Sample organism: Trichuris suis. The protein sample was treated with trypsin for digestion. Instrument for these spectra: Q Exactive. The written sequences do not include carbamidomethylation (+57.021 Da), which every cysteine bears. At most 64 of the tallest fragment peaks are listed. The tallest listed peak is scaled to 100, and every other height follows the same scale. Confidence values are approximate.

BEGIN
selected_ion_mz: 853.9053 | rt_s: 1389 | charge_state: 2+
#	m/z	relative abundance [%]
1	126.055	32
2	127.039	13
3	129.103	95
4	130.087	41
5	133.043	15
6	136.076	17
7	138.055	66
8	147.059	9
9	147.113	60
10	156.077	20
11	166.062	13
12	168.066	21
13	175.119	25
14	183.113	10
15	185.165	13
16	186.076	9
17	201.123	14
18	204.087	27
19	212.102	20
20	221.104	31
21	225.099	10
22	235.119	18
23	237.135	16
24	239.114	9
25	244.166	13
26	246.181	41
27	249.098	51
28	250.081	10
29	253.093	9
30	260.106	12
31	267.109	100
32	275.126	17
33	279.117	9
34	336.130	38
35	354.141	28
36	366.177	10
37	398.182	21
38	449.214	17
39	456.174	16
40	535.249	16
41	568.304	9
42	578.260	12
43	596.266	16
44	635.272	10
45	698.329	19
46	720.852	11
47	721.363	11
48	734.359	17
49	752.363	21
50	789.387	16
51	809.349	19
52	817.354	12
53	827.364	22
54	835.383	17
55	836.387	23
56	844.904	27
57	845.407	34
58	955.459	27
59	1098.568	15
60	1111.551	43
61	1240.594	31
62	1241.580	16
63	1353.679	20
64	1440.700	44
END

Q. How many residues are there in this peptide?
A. Peptide length = 14 residues.

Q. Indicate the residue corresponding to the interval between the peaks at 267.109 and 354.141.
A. Between the peaks lies a gap of 87.032, matching serine (S), for which the residue mass is 87.032.

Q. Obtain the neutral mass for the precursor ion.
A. 1705.796 Da, where the mass equals 2 times (m/z − 1.00728).

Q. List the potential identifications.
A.
1) EHSLEGVKEYCEVK	99%

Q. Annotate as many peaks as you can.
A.
267.109 → b2+
129.103 → y1-H2O+
147.113 → y1+
249.098 → b2-H2O+
1440.700 → y12+
1111.551 → y9+
130.087 → y1-NH3+
246.181 → y2+
336.130 → b3-H2O+
845.407 → p-NH3++
1240.594 → y10+
354.141 → b3+
844.904 → p-H2O++
955.459 → y7+
827.364 → y6+
752.363 → b7+
1353.679 → y11+
809.349 → y6-H2O+
698.329 → y5+
136.076 → Y immonium
734.359 → b7-H2O+
449.214 → b4-H2O+
789.387 → y13++
596.266 → b5+
535.249 → y4+
133.043 → C(cam) immonium
201.123 → SL internal
578.260 → b5-H2O+
720.852 → y12++
635.272 → b6-H2O+
225.099 → HS internal
183.113 → SL-H2O internal
239.114 → a2+